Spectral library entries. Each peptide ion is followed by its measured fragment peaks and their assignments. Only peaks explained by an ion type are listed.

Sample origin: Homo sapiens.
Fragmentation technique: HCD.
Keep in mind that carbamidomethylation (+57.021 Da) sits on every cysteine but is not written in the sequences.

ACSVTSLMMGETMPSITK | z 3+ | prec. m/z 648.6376
102.055 9 E immonium
104.053 100 M immonium
129.102 31 y1-H2O
130.086 26 y1-NH3
147.112 21 y1
167.081 8 internal PS-H2O
173.128 27 internal VT-CO
185.093 7 internal PS
187.072 12 internal GE
201.124 24 internal VT
215.140 24 internal IT
232.075 12 b2
248.161 14 y2
298.174 7 internal PSI
319.107 7 b3
361.244 8 y3
399.226 7 internal PSIT
400.163 10 b4-H2O
448.279 9 y4
545.331 95 y5
676.370 25 y6
701.322 15 b7-H2O
777.411 42 y7
906.449 9 y8
963.480 71 y9
1094.510 14 y10
Certainty: 0.99

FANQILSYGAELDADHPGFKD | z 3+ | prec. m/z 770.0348
101.072 8 Q immonium
102.055 7 E immonium
110.072 15 H immonium
120.081 100 F immonium
129.066 9 internal GA
136.076 35 Y immonium
173.129 4 internal LS-CO
186.087 8 internal AN
191.118 35 a2
199.181 10 internal IL-CO
201.087 4 internal AE
201.124 6 internal LS
214.155 8 internal QI-CO
219.113 30 b2
221.093 7 internal YG
223.108 18 internal SY-CO
227.175 7 internal IL
242.149 6 internal QI
243.109 47 internal NQ
251.103 6 internal SY
258.109 11 internal GAE
262.140 11 y2
276.170 4 internal FK
292.130 5 internal YGA
302.150 5 internal PGF
308.125 11 internal SYG
314.145 12 internal ANQ
333.155 16 b3
356.193 17 internal NQI
379.162 7 internal SYGA
409.209 5 y3
427.229 5 internal ANQI
430.247 9 internal PGFK
444.189 7 b4-NH3
461.214 24 b4
466.229 5 y4
546.305 6 a5
557.271 6 b5-NH3
563.283 55 y5
574.299 9 b5
657.799 5 y12++
682.325 4 y6-H2O
686.313 15 y13++
700.342 20 y6
767.842 17 y14++
802.352 4 y15-H2O++
811.361 16 y15++
815.366 7 y7
867.903 17 y16++
868.402 22 y8-H2O
886.405 17 y8
924.453 6 y17++
1001.432 31 y9
1114.518 26 y10
1225.547 5 y11-H2O
1243.562 21 y11
1314.604 10 y12
1371.621 28 y13
1534.687 8 y14
1621.714 13 y15
1734.784 5 y16
Certainty: 0.99

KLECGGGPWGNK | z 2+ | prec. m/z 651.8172
101.108 7 a1
102.055 2 E immonium
129.102 100 y1-H2O
130.086 12 y1-NH3
133.043 3 C(cam) immonium
147.113 22 y1
159.091 7 W immonium
212.102 2 internal GGP
224.176 4 b2-H2O
225.159 3 b2-NH3
242.186 7 b2
244.128 4 y2-NH3
261.156 11 y2
318.178 16 y3
353.219 6 b3-H2O
371.231 5 b3
455.205 4 internal PWGN
504.253 3 y4
584.279 2 y5-NH3
601.311 8 y5
642.811 5 precursor-H2O++
658.332 6 y6
702.325 8 b7
715.354 5 y7
772.373 14 y8
915.371 3 y9-NH3
932.407 17 y9
957.458 4 a9
985.459 5 b9
1042.481 5 b10
1061.446 23 y10
1157.507 8 y11-NH3
1174.533 16 y11
Certainty: 0.99